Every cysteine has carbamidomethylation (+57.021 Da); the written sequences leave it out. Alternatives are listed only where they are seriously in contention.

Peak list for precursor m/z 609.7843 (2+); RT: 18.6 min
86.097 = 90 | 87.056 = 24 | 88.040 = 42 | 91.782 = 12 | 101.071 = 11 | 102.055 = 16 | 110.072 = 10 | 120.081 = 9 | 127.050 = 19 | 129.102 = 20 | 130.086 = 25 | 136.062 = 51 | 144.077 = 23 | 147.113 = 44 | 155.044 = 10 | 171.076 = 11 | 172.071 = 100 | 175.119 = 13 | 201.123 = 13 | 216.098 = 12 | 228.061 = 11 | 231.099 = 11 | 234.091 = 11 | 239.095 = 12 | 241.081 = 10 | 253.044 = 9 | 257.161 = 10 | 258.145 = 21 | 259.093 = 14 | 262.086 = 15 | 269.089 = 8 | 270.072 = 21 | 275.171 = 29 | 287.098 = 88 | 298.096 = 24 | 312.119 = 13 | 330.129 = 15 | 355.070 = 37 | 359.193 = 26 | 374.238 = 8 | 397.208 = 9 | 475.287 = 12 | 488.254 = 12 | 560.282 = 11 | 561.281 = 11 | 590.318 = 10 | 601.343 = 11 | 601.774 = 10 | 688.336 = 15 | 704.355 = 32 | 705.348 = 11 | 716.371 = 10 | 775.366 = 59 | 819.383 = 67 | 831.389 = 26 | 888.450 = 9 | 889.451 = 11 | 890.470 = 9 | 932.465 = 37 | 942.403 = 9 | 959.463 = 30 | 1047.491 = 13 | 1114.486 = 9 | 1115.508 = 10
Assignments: immonium L/I at 86.10 | a1 at 87.06 | immonium D at 88.04 | immonium Q at 101.07 | y1-H2O at 129.10 | y1-NH3 at 130.09 | a2 at 144.08 | y1 at 147.11 | b2-NH3 at 155.04 | b2 at 172.07 | int. TV at 201.12 | y2-H2O at 257.16 | y2-NH3 at 258.15 | b3-H2O at 269.09 | b3-NH3 at 270.07 | y2 at 275.17 | b3 at 287.10 | y3 at 374.24 | y4 at 475.29 | y5 at 590.32 | y6 at 704.36 | y7 at 819.38 | y8 at 932.47 | y9 at 1047.49
Best candidate: NGDIDNDTVQK, probability 99%
PTMs: none | Intensity explained: 55% | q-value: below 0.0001 | Protein's organism: Mus musculus | Neutral mass: 1217.554 Da | Residues whose order the peaks leave open: N1-G2

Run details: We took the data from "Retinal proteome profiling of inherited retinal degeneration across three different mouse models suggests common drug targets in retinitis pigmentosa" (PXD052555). The sample derives from Mus musculus. Peptides were generated by digestion with trypsin. Recorded with HCD fragmentation (instrument: Q Exactive).